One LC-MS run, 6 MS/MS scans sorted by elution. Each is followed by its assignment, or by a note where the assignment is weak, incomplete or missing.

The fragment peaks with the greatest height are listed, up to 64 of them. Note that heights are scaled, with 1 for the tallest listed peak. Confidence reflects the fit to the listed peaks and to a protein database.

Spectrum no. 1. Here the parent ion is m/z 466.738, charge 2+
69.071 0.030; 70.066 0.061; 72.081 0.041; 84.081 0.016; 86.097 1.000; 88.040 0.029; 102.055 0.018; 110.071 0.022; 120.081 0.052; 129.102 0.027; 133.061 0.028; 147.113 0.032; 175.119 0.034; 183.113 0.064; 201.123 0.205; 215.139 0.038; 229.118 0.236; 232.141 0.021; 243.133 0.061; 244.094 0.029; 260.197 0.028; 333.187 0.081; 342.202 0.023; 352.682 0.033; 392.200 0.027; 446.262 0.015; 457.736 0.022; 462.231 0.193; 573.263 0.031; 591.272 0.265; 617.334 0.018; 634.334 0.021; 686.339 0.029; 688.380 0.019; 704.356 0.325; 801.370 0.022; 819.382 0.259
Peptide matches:
1) IDLEETGR (confidence 99%)
Source protein: ATP synthase subunit alpha (NEZAVI_LOCUS3566, A0A9P0H3J9); Protein positions: 63-70; Neutral mass: 931.461 Da
Explained peaks: 86.097: imm. L/I, 88.040: imm. D, 102.055: imm. E, 175.119: y1, 201.123: a2, 215.139: internal LE-CO, 229.118: b2, 232.141: y2, 243.133: internal LE, 333.187: y3, 342.202: b3, 352.682: y6^2+, 457.736: parent-H2O^2+, 462.231: y4, 573.263: y5-H2O, 591.272: y5, 686.339: y6-H2O, 704.356: y6, 801.370: y7-H2O, 819.382: y7

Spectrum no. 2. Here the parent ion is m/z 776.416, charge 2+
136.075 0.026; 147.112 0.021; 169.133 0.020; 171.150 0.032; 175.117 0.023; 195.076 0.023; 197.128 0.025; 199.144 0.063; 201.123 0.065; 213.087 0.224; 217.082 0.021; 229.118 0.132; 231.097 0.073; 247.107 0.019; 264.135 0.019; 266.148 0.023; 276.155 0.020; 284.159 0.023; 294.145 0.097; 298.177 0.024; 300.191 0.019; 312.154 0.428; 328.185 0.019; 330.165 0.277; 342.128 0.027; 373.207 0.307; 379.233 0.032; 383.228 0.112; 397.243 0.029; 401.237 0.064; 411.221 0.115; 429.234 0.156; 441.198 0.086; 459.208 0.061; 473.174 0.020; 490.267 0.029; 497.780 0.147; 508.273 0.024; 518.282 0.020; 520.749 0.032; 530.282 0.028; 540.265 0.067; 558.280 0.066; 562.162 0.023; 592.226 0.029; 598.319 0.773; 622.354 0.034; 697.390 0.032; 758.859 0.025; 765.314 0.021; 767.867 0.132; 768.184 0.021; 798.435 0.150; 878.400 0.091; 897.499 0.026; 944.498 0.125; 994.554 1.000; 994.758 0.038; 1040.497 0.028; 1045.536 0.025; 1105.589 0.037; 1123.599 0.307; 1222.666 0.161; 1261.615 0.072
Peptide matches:
1) ETVVEPVTVPQPEK (confidence 99%)
Source protein: Uncharacterized protein (NEZAVI_LOCUS7924, A0A9P0MPK7); Protein positions: 280-293; Neutral mass: 1550.817 Da
Explained peaks: 147.112: y1, 169.133: internal PV-CO, 171.150: internal VV-CO, 197.128: internal PV, 199.144: internal VV, 201.123: internal TV, 213.087: b2-H2O, 229.118: internal VE, 231.097: b2, 276.155: y2, 298.177: internal PVT, 300.191: internal TVV, 312.154: b3-H2O, 328.185: internal VVE, 330.165: b3, 373.207: y3, 397.243: internal PVTV, 401.237: a4, 411.221: b4-H2O, 429.234: b4, 497.780: y9^2+, 530.282: a5, 540.265: b5-H2O, 558.280: b5, 598.319: y5, 622.354: internal PVTVPQ, 697.390: y6, 798.435: y7, 897.499: y8, 994.554: y9, 1105.589: y10-H2O, 1123.599: y10, 1222.666: y11

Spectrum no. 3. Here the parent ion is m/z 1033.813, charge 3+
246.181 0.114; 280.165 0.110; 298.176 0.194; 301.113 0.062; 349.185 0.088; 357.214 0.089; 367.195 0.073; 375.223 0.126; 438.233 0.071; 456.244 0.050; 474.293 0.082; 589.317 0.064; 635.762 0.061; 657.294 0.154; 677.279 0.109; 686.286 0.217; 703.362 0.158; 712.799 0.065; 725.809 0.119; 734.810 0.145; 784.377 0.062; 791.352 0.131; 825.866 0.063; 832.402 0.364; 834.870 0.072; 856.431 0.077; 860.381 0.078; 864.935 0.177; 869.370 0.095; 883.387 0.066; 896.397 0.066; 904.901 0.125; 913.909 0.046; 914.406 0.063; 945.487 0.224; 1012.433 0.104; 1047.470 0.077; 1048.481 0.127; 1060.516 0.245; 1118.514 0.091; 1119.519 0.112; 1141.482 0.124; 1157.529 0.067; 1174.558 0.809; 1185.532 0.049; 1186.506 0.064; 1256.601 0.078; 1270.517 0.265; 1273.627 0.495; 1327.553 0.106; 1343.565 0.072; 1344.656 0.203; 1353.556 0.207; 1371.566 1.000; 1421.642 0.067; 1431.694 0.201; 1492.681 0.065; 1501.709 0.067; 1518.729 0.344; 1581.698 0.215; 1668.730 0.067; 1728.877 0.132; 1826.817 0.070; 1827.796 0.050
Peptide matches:
1) ANDAERPEEEETPISSAVNDIENDVEVK (confidence 99%)
Source protein: Uncharacterized protein (NEZAVI_LOCUS849, A0A9P0E6S1); Protein positions: 453-480; Neutral mass: 3098.417 Da
Explained peaks: 246.181: y2, 280.165: internal PIS-H2O, 298.176: internal PIS, 301.113: b3, 357.214: y3-H2O, 375.223: y3, 456.244: internal PISSA, 474.293: y4, 589.317: y5, 635.762: b11^2+, 657.294: b6, 677.279: b12-H2O^2+, 686.286: b12^2+, 703.362: y6, 725.809: b13-H2O^2+, 734.810: b13^2+, 791.352: b14^2+, 825.866: b15-H2O^2+, 832.402: y7, 834.870: b15^2+, 864.935: y16^2+, 883.387: b8, 904.901: b17-H2O^2+, 913.909: b17^2+, 914.406: b17^2+ 13C, 945.487: y8, 1012.433: b9, 1060.516: y9, 1141.482: b10, 1157.529: y10-NH3, 1174.558: y10, 1256.601: y11-NH3, 1270.517: b11, 1273.627: y11, 1343.565: a12, 1344.656: y12, 1353.556: b12-H2O, 1371.566: b12, 1431.694: y13, 1501.709: y14-NH3, 1518.729: y14, 1581.698: b14, 1668.730: b15, 1728.877: y16, 1826.817: b17

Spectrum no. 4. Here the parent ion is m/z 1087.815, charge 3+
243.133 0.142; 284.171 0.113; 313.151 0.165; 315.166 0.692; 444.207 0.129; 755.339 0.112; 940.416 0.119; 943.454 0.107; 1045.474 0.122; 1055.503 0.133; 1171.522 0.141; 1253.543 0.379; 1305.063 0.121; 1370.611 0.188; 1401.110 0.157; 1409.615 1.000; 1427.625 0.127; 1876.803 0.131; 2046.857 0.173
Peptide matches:
1) SNLEPNTPEAYAVQDFDAEDEYNAFFHK (confidence 60%)
2) none of these (confidence 40%)
Neutral mass: 3260.423 Da
Explained peaks: 243.133: internal LE, 284.171: y2, 313.151: internal PNT, 315.166: b3, 444.207: b4, 1055.503: y8, 1253.543: y21^2+, 1370.611: y11, 1401.110: y24-NH3^2+, 1409.615: y24^2+

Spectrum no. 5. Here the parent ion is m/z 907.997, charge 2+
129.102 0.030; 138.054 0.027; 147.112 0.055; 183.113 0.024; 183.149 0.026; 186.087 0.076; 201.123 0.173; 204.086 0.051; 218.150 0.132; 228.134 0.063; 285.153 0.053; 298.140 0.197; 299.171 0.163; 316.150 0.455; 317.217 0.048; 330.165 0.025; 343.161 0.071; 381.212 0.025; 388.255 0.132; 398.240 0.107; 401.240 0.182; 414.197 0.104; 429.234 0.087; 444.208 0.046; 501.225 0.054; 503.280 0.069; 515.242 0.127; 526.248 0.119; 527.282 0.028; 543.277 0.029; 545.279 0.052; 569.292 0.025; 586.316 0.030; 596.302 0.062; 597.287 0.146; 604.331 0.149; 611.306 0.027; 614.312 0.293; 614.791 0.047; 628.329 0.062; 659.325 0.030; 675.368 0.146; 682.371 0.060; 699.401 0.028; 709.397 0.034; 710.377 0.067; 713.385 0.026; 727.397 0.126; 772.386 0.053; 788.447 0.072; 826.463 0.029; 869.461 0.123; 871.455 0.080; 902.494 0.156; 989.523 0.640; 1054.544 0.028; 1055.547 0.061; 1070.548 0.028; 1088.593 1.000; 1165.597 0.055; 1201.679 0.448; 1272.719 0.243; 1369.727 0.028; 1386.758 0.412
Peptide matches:
1) VTDINAIVSNLATDAVAK (confidence 99%)
Source protein: Neuropeptide (NEZAVI_LOCUS15768, A0A9P0MZJ6); Protein positions: 46-63; Neutral mass: 1813.979 Da
Explained peaks: 129.102: y1-H2O, 147.112: y1, 183.113: b2-H2O, 186.087: internal NA, 201.123: b2, 218.150: y2, 228.134: internal IN, 298.140: b3-H2O, 299.171: internal INA, 316.150: b3, 317.217: y3, 330.165: internal TDI, 343.161: internal DIN, 388.255: y4, 398.240: internal NAIV, 401.240: a4, 414.197: internal DINA, 429.234: b4, 444.208: internal TDIN, 503.280: y5, 526.248: b5-NH3, 543.277: b5, 586.316: y6-H2O, 596.302: b6-H2O, 597.287: b6-NH3, 604.331: y6, 614.312: b6, 675.368: y7, 699.401: a7, 710.377: b7-NH3, 727.397: b7, 788.447: y8, 826.463: b8, 902.494: y9, 989.523: y10, 1088.593: y11, 1201.679: y12, 1272.719: y13, 1369.727: y14-NH3, 1386.758: y14

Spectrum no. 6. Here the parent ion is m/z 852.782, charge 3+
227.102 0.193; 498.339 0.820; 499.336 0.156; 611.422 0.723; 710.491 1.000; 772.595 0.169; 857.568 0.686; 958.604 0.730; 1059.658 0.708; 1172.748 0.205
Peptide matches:
1) TSTVYNTNNPEYLTTFVIPILR (confidence 90%)
Source protein: C2 domain-containing protein (NEZAVI_LOCUS20, A0A9P0GYQ9); Protein positions: 662-683; Neutral mass: 2555.324 Da
Explained peaks: 227.102: internal PE, 498.339: y4, 611.422: y5, 710.491: y6, 857.568: y7, 958.604: y8, 1059.658: y9, 1172.748: y10

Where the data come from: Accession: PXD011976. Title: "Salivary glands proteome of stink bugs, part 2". Organism(s): Nezara viridula. Salivary gland proteomes of two phytophagous stink bugs, the invasive brown marmorated stink bug and the native southern green stink bug, were characterised by LC-MS/MS to compare salivary protein functions relevant to plant-insect interactions. This part of the dataset holds the southern green stink bug sample. Conditions of this sample: material: salivary glands; sex and stage: mature female; extract: soluble protein extract, trypsin digest. The protease used was trypsin. Recorded on Q Exactive Plus.